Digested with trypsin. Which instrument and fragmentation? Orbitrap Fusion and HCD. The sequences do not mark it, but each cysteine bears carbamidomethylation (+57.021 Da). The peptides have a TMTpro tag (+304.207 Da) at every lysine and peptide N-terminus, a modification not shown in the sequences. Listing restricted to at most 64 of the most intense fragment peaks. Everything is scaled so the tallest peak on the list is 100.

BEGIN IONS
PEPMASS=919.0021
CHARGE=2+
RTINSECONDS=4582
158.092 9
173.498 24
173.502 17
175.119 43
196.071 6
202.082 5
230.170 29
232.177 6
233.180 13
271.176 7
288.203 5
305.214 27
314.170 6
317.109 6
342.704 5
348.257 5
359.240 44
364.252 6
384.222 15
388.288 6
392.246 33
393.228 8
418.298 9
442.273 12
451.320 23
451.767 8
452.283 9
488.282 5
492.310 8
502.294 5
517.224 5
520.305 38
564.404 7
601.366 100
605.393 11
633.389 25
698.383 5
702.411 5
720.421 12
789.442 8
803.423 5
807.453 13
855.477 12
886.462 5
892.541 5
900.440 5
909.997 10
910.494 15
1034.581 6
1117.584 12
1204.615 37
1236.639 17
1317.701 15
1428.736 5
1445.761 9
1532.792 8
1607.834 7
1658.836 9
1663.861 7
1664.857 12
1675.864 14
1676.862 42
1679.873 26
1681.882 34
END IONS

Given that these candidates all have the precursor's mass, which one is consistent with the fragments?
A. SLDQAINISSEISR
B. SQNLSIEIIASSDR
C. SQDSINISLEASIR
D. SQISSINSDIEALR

Option D. Number of matched b and y ions: 3 for A, 5 for B, 6 for C and 17 for D.

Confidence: 99%
Ion assignments: y1-NH3 (158.092), y1 (175.119), int. NS (202.082), y2-NH3 (271.176), y2 (288.203), cleaved tag (305.214), int. IEA (314.170), int. NSD (317.109), y3 (359.240), a1 (364.252), b1 (392.246), y4 (488.282), a2 (492.310), b2-H2O (502.294), b2 (520.305), y5 (601.366), a3 (605.393), b3 (633.389), y6-H2O (698.383), b4-H2O (702.411), b4 (720.421), b5-H2O (789.442), y7 (803.423), b5 (807.453), y8-NH3 (900.440), prec-H2O^2 (909.997), prec-NH3^2 (910.494), b7 (1034.581), y10 (1117.584), y11 (1204.615), b9 (1236.639), y12 (1317.701), y13-NH3 (1428.736), y13 (1445.761)